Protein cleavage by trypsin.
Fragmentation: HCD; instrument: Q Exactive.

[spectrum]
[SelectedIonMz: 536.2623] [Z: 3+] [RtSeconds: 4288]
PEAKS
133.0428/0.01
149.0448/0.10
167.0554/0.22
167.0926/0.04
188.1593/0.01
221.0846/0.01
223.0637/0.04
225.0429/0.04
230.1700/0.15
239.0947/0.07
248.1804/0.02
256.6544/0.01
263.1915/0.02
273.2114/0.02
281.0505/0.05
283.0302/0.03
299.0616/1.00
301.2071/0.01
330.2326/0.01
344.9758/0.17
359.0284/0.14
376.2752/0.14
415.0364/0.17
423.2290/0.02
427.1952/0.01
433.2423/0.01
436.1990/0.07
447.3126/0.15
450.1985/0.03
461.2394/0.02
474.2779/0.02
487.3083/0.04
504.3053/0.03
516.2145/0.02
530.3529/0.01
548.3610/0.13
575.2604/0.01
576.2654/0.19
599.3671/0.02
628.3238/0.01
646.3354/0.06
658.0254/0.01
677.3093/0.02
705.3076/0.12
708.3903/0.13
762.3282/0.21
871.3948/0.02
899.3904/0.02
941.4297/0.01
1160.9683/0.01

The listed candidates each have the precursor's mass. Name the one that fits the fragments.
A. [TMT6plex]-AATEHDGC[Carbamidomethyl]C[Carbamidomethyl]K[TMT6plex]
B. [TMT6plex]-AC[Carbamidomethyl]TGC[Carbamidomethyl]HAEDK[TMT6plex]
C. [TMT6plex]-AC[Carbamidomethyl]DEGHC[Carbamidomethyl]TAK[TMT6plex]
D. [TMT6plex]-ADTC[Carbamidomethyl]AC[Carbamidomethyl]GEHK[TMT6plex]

[TMT6plex]-AC[Carbamidomethyl]DEGHC[Carbamidomethyl]TAK[TMT6plex], listed as C. The counts of b and y ions that match are 2 for A, 3 for B, 12 for C and 3 for D.

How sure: high, 99%
Annotation: {"762.3282": "b5", "576.2654": "b3", "230.1700": "tag ion", "447.3126": "y2", "376.2752": "y1", "548.3610": "y3", "708.3903": "y4", "705.3076": "b4", "436.1990": "y9+++", "450.1985": "b6++", "899.3904": "b6", "461.2394": "b2", "677.3093": "a4", "871.3948": "a6", "423.2290": "y5++", "273.2114": "a1", "433.2423": "a2", "133.0428": "immonium C(cam)", "301.2071": "b1", "530.3529": "y3-H2O"}